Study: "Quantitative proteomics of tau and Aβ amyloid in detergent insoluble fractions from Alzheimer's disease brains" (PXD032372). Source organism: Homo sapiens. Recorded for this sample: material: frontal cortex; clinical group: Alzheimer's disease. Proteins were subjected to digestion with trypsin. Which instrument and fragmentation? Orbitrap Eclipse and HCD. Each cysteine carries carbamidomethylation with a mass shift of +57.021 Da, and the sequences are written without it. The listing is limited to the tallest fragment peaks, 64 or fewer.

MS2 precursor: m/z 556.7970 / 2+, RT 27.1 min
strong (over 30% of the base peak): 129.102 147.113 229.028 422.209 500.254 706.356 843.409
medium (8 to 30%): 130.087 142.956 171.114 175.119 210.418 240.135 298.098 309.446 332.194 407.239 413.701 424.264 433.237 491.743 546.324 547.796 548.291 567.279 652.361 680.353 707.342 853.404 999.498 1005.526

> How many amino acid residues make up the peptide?
10 residues long.

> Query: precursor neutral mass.
1111.579 Da, found by subtracting 1.00728 from the m/z and multiplying the difference by 2.

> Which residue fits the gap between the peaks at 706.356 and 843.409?
The interval measures 137.053 and matches histidine (H), residue mass 137.059.

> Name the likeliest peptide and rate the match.
1. LGVHCITGQK [almost certain, 99%]

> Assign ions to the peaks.
y1-H2O (129.102), y1-NH3 (130.087), y1 (147.113), b2 (171.114), internal HC (298.098), y3 (332.194), b4 (407.239), y7-NH3++ (413.701), y7++ (422.209), y4 (433.237), y9-NH3++ (491.743), y9++ (500.254), y5 (546.324), precursor-H2O++ (547.796), precursor-NH3++ (548.291), b5 (567.279), a6 (652.361), b6 (680.353), y6 (706.356), y7 (843.409), y9 (999.498)

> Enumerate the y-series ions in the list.
y1, y3, y4, y5, y6, y7 and y9.

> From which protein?
Serine/threonine-protein kinase BRSK1 (BRSK1, Q8TDC3), residues 50 to 59.

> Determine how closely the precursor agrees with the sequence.
The error is -1.2 ppm relative to the theoretical m/z of 556.7977.

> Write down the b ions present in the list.
b2, b4, b5 and b6.